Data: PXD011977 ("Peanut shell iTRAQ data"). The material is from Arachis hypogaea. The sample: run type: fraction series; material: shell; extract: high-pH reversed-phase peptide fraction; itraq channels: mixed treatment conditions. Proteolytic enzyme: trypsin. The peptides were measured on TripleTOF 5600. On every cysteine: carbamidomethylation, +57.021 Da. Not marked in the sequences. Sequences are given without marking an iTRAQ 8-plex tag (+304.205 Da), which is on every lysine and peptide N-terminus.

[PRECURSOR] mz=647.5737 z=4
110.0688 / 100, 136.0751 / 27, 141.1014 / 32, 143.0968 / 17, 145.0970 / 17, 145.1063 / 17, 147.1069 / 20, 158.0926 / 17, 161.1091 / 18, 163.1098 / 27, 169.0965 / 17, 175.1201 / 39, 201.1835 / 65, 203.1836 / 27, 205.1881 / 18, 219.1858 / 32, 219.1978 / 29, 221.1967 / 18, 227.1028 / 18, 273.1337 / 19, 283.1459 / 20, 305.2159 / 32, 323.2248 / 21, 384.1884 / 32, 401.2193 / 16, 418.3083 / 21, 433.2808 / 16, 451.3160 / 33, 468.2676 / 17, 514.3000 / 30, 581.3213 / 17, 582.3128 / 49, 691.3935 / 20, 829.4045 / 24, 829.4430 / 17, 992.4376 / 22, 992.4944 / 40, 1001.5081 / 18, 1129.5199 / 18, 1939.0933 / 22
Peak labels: 110.07 -> immonium H, 582.31 -> b2, 175.12 -> y1, 384.19 -> y3-NH3, 514.30 -> y4, 136.08 -> immonium Y, 829.40 -> y7, 691.39 -> a3, 1129.52 -> y9, 1001.51 -> b6, 158.09 -> y1-NH3, 468.27 -> b1, 401.22 -> y3
Rank 1: YNHPANVSLGTHYGEELPER
Reliability: 90%
Mods: only the fixed ones | Calculated mass: 2586.2770 Da | Share of listed intensity explained: 38% | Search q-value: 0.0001 | Stretches of unproven order: H3-N6, V7-T11, H12-Y13, G14-E16, P18-E19